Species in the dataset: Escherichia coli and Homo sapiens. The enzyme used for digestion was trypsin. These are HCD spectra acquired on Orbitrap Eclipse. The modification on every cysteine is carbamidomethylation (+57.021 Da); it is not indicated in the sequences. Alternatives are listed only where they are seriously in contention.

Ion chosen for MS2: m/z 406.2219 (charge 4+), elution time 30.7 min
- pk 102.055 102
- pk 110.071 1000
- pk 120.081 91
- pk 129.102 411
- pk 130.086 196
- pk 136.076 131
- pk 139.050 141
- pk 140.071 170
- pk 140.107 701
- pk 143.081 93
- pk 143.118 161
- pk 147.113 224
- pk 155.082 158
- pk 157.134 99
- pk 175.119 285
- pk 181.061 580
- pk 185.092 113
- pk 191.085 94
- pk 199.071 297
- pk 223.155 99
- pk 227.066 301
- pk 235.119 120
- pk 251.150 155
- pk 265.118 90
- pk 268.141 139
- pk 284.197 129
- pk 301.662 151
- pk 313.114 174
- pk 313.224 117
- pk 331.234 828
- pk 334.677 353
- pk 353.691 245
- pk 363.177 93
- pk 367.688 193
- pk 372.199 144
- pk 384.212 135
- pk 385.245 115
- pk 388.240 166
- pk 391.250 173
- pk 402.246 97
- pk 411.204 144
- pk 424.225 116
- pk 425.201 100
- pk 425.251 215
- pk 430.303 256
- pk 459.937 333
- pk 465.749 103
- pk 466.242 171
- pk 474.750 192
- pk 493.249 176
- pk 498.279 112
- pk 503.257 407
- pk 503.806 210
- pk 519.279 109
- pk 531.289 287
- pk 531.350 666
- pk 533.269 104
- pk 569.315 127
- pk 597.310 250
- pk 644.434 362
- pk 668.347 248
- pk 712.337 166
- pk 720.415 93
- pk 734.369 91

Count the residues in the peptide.
A total of 14 residues.

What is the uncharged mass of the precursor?
Take the m/z, subtract 1.00728, multiply what remains by 4, and you get 1620.858 Da.

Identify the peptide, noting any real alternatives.
EDSQRPGAHLTVK(prop)K (prob. 0.90)

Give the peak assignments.
a1	102.055
imm(H)	110.071
y1-H2O	129.102
y1-NH3	130.086
y1	147.113
b2-H2O	227.066
y2-H2O	313.224
y2	331.234
internal PGAH	363.177
internal SQR	372.199
internal TVK(prop)	385.245
y10(3+)	388.240
y6(2+)	391.250
y3	430.303
y12(3+)	459.937
y13(3+)	498.279
y9(2+)	503.806
y4	531.350
y5	644.434

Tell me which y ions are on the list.
y1, y2, y3, y4, y5, y6, y9, y10, y12 and y13.